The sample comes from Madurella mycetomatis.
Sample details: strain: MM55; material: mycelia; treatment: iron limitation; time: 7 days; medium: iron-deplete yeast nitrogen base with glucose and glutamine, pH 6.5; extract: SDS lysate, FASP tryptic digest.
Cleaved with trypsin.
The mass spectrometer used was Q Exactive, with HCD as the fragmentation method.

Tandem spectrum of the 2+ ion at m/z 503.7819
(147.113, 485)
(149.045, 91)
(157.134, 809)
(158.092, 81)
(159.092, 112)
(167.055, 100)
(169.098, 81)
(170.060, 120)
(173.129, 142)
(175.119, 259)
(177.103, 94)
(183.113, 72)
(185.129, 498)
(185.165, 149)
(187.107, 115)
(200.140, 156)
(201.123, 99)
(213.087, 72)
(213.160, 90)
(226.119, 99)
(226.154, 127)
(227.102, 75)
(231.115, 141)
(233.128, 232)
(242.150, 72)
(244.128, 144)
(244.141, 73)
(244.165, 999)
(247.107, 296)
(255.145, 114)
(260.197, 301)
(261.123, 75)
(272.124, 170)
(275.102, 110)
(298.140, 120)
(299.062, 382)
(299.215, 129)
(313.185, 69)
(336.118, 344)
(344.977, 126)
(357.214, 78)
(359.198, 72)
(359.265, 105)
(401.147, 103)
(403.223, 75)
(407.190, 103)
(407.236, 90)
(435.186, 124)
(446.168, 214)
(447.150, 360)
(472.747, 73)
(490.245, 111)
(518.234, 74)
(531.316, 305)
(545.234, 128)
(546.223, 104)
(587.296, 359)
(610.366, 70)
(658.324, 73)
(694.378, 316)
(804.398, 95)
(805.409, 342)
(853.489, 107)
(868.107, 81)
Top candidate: ALQYGDVIK
ID confidence: 99%
PTMs: none | Chemical formula: C46H75N11O14 | Calculated monoisotopic mass: 1005.5495 Da | Explained intensity: 34% | Protein match: Pentafunctional AROM polypeptide (MMYC01_210504, A0A175VQK6) | Residues: 1190-1198 | Protein's organism: Madurella mycetomatis | Order not fixed by the main ion series: A1-L2, G5-D6
Ion assignments:
mz,ion
157.134,a2
185.129,b2
147.113,y1
336.118,int(YGD)
805.409,y7-NH3
694.378,y6
531.316,y5
260.197,y2
272.124,int(GDV)
435.186,int(YGDV)
359.265,y3
313.185,b3